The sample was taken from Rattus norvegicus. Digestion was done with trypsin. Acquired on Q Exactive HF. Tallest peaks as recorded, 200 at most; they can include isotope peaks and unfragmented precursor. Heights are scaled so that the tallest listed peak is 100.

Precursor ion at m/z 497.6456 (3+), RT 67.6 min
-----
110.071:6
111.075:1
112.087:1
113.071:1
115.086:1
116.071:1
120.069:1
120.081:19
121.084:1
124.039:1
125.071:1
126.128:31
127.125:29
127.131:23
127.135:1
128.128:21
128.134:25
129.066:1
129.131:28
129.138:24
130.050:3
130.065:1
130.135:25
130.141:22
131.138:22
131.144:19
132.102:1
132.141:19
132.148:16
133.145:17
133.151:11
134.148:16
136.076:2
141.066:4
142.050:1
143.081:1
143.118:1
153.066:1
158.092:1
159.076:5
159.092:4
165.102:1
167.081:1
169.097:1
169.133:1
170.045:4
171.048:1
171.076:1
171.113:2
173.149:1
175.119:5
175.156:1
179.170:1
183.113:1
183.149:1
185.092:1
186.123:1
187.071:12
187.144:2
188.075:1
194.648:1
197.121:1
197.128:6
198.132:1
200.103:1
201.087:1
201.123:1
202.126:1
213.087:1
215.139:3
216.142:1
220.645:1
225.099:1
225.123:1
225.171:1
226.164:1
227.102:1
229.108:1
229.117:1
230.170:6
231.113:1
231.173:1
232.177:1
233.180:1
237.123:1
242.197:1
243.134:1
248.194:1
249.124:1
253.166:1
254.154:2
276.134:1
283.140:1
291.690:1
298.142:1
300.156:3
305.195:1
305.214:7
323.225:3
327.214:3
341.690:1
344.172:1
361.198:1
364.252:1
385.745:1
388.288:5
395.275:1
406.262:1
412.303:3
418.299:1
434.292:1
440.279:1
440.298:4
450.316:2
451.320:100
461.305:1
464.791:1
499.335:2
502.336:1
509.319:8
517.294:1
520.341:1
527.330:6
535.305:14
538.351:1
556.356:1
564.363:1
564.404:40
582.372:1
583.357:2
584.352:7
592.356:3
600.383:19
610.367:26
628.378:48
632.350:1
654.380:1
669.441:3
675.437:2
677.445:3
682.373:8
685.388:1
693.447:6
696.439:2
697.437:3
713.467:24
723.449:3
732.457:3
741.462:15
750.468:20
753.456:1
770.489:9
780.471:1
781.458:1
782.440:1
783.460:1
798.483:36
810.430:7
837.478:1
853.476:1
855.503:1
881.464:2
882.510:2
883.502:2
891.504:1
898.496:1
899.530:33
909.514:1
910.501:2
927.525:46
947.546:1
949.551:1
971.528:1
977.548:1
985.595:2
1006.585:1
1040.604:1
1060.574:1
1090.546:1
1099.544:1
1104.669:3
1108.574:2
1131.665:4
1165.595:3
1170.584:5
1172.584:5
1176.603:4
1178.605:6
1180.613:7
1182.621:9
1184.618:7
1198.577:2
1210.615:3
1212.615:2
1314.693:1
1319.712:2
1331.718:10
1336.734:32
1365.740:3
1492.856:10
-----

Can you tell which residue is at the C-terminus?
K = lysine.

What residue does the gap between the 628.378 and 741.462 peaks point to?
The gap is 113.084, which matches leucine or isoleucine (L/I), residue mass 113.084.

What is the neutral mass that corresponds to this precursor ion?
Subtract 1.00728 from the m/z and multiply the result by 3: 1489.915 Da.

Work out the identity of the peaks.
451.320 = y1+, 226.164 = y1++, 564.404 = y2+, 693.447 = y3+, 750.468 = y4+, 327.214 = b3+, 440.298 = b4+, 527.330 = b5+, 628.378 = b6+, 741.462 = b7+, 798.483 = b8+, 927.525 = b9+, 1040.604 = b10+, 434.292 = y1-NH3+, 675.437 = y3-H2O+, 732.457 = y4-H2O+, 253.166 = b2-NH3+, 509.319 = b5-H2O+, 610.367 = b6-H2O+, 723.449 = b7-H2O+, 780.471 = b8-H2O+, 781.458 = b8-NH3+, 909.514 = b9-H2O+, 910.501 = b9-NH3+, 242.197 = a2+, 412.303 = a4+, 499.335 = a5+, 600.383 = a6+, 713.467 = a7+, 770.489 = a8+, 899.530 = a9+, 143.118 = internal LG-CO, 159.076 = internal GE-CO, 171.113 = internal LG, 183.113 = internal LS-H2O, 187.071 = internal GE, 187.144 = internal TL-CO, 197.128 = internal TL-H2O, 201.123 = internal LS, 215.139 = internal TL, 225.123 = internal EL-H2O, 243.134 = internal EL, 300.156 = internal LGE, 112.087 = R-NH3 immonium, 305.214 = cleaved tag, 126.128 = reporter, 127.125 = reporter, 127.131 = reporter, 127.135 = reporter, 128.128 = reporter, 128.134 = reporter, 129.131 = reporter, 129.138 = reporter, 130.135 = reporter, 130.141 = reporter, 131.138 = reporter, 131.144 = reporter, 132.141 = reporter, 132.148 = reporter, 133.145 = reporter, 133.151 = reporter, 134.148 = reporter, 188.075 = internal GE M+1, 198.132 = internal TL-H2O M+1, 216.142 = internal TL M+1

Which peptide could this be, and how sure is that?
RLGLSTLGELK(tmtpro)
Chance of being right: 0.99

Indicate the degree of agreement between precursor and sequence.
theoretical_mz=497.6457; error=-0.2 ppm.